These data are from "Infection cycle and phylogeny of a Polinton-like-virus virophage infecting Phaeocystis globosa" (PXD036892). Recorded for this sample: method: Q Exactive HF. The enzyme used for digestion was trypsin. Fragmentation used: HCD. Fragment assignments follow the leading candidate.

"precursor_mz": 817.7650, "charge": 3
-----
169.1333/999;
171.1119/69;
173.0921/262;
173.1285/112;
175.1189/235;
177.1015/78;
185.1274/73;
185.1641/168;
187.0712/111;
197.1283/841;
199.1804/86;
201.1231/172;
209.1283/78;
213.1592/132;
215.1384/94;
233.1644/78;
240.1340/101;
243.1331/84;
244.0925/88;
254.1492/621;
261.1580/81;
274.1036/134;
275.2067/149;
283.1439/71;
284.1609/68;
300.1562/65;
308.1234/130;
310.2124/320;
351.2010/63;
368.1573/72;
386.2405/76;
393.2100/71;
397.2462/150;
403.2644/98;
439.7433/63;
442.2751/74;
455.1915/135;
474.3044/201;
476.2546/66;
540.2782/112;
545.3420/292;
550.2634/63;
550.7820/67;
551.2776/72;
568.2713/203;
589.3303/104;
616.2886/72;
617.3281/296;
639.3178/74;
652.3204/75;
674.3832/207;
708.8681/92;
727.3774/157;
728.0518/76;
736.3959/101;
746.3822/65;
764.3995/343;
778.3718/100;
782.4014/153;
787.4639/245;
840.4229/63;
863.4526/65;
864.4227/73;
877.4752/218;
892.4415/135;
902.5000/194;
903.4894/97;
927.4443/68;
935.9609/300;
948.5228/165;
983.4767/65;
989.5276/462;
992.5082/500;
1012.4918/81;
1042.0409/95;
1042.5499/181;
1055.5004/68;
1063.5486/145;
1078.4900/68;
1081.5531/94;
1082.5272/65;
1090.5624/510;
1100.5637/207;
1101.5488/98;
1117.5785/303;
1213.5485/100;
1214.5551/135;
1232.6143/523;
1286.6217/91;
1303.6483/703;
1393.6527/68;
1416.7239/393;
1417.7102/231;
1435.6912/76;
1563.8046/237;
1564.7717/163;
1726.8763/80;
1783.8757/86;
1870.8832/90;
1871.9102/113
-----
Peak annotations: y2 (275.2067) | y3 (403.2644) | y4 (474.3044) | y5 (545.3420) | y6 (674.3832) | y7 (787.4639) | y8 (902.5000) | y9 (989.5276) | y10 (1117.5785) | y11 (1232.6143) | y12 (1303.6483) | y12++ (652.3204) | y13 (1416.7239) | y13++ (708.8681) | y14 (1563.8046) | y14++ (782.4014) | y15 (1726.8763) | y16 (1783.8757) | y16++ (892.4415) | y17 (1870.8832) | y17++ (935.9609) | y18++ (992.5082) | y19++ (1042.0409) | y20++ (1090.5624) | y20+++ (727.3774) | b2 (173.0921) | y3-NH3 (386.2405) | y10-NH3 (1100.5637) | y10-NH3++ (550.7820) | y12-NH3 (1286.6217) | y17-NH3++ (927.4443) | y20-H2O++ (1081.5531) | b3-H2O (254.1492) | b4-H2O (351.2010) | VP-CO internal (169.1333) | TV-CO internal (173.1285) | LA internal (185.1274) | VL-CO internal (185.1641) | AD internal (187.0712) | VP internal (197.1283) | TV internal (201.1231) | VL internal (213.1592) | LE-CO internal (215.1384) | FL-CO internal (233.1644) | LE internal (243.1331) | DQ internal (244.0925) | FL internal (261.1580) | LAD internal (300.1562) | SGY internal (308.1234) | PVL internal (310.2124) | GYF internal (368.1573) | TVPV internal (397.2462) | SGYF internal (455.1915) | PVLSGY internal (617.3281) | y19++ iso1 (1042.5499)
Best candidate: ATVPVLSGYFLADQSDLEAAQKK
Confidence: secure, 99%
Precursor mass error: +1.6 ppm; Matched intensity: 72%; Protein: phosphoglycerate mutase (2,3-diphosphoglycerate-dependent) (PANT1444_LOCUS13652, A0A7S0EV78)